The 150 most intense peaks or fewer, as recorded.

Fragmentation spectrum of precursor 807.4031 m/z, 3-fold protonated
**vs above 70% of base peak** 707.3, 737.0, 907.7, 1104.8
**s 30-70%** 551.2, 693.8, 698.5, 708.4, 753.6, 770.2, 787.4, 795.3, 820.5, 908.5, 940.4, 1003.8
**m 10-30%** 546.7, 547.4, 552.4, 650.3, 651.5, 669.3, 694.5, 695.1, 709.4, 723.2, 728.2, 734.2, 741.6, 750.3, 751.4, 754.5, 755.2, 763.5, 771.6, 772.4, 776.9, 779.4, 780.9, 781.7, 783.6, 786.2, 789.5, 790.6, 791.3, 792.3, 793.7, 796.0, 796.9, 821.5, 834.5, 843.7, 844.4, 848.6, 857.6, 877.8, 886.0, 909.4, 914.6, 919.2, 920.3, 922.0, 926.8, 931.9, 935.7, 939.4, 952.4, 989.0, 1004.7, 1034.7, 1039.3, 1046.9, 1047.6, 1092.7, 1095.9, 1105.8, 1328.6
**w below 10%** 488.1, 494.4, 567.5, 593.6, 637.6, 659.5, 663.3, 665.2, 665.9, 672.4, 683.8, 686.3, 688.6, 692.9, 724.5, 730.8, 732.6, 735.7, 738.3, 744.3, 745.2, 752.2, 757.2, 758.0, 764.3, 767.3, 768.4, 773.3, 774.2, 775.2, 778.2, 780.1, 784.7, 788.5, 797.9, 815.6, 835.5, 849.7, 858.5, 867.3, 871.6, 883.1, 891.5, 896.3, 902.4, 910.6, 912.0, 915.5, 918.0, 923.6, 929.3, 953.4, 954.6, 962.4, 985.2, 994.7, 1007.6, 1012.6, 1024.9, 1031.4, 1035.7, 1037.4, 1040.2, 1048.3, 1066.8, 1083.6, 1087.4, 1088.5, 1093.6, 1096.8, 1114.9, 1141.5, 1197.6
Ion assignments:
y5	551.2
y6	650.3
y7	707.3
y8	820.5
y9	907.7
y12 2+	693.8
y13 2+	751.4
y16 2+	939.4
y17 2+	1003.8
y18 2+	1046.9
y18 3+	698.5
y19 2+	1104.8
y19 3+	737.0
b10	1197.6
b11	1328.6
b14 2+	857.6
b15 2+	886.0
b16 2+	935.7
b7-NH3	787.4
b8-NH3	902.4
y5 iso1	552.4
y7 iso1	708.4
b7-NH3 iso1	788.5
y8 iso1	821.5
y9 iso1	908.5
What it could be:
1. LVDSKNFDDYMK[Carbamidomethyl]SLGVGFATR, good
PTMs: carbamidomethylation on K12; Monoisotopic mass: 2419.1842 Da; Precursor error: +1.4 ppm; Matched intensity: 37%; Bonds covered: 13 of 20; Organism: Mus musculus

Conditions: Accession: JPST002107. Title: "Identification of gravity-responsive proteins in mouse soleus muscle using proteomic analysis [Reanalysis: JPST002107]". Sample origin: Mus musculus. Proteolysis: trypsin. Fragmentation: CID; instrument: LTQ Orbitrap Elite. Low-resolution MS/MS; allow 0.5 m/z on fragment masses.